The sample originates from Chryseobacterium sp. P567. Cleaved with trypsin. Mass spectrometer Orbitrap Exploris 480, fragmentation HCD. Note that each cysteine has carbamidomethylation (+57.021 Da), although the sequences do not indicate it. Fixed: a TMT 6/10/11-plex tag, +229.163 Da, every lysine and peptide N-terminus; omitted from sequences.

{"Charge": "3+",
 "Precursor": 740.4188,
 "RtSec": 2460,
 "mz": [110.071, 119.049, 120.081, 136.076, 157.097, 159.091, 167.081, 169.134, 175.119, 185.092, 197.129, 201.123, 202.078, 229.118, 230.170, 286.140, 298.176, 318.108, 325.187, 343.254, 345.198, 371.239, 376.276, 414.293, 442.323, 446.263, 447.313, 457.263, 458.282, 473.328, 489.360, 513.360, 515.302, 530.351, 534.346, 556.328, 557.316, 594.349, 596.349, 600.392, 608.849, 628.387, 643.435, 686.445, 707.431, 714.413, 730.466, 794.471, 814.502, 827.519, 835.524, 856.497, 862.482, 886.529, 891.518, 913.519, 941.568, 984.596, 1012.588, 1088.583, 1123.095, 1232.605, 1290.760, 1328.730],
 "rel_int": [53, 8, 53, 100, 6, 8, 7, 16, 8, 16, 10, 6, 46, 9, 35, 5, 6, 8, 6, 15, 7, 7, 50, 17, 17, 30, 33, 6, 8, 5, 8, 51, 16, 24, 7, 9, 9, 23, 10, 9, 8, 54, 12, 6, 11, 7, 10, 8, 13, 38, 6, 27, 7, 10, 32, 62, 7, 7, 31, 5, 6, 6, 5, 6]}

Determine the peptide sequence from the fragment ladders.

The 3+ precursor ion, m/z 740.4188, has neutral mass 2218.235 Da.

y-ion ladder, read starting at the C-terminus, from H2O plus a proton (19.018):
y1 376.276: +357.258 = K(+229.16)
y2 447.313: +71.037 = A
y3 594.349: +147.036 = M(+15.99)
y4 707.431: +113.082 = L/I
y5 794.471: +87.040 = S
y6 891.518: +97.047 = P
From the last y ion to the intact peptide (MH+): 1327.72 = residues not identified by this step

b series read N-terminus first; origin at a proton (1.007):
b1 345.198: +344.191 = D with the terminal +229.16
b2 458.282: +113.084 = L/I
b3 515.302: +57.020 = G
b4 628.387: +113.085 = L/I
b6 856.497: +228.110 = a gap consistent with D + L/I, or E + V, or M + P
b7 913.519: +57.022 = G
b8 1012.588: +99.069 = V
b? 1328.730: +316.142 = a gap consistent with C(+57.02) + R

The steps fix DLGL[228.110 Da]GV[316.142 Da]PSLM[Oxidation]AK, where a mass stands for residues that they leave open. Any L could be I.

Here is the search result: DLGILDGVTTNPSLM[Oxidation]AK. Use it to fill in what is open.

228.110: LD, 228.111 by calculation
316.142: TTN, 316.138 by calculation
Its calculated mass is 2218.228 Da, and the precursor gives 2218.235.

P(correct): 99%
Fragment ions:
| m/z | ion |
|---|---|
| 230.17 | whole tag |
| 286.14 | LDG internal |
| 298.18 | PSL internal |
| 345.20 | b1 |
| 376.28 | y1 |
| 446.26 | y6²⁺ |
| 447.31 | y2 |
| 458.28 | b2 |
| 515.30 | b3 |
| 530.35 | y3-CH4SO |
| 594.35 | y3 |
| 600.39 | a4 |
| 628.39 | b4 |
| 643.44 | y4-CH4SO |
| 707.43 | y4 |
| 730.47 | y5-CH4SO |
| 794.47 | y5 |
| 827.52 | y6-CH4SO |
| 856.50 | b6 |
| 891.52 | y6 |
| 913.52 | b7 |
| 941.57 | y7-CH4SO |
| 984.60 | a8 |
| 1012.59 | b8 |
| 1328.73 | b11 |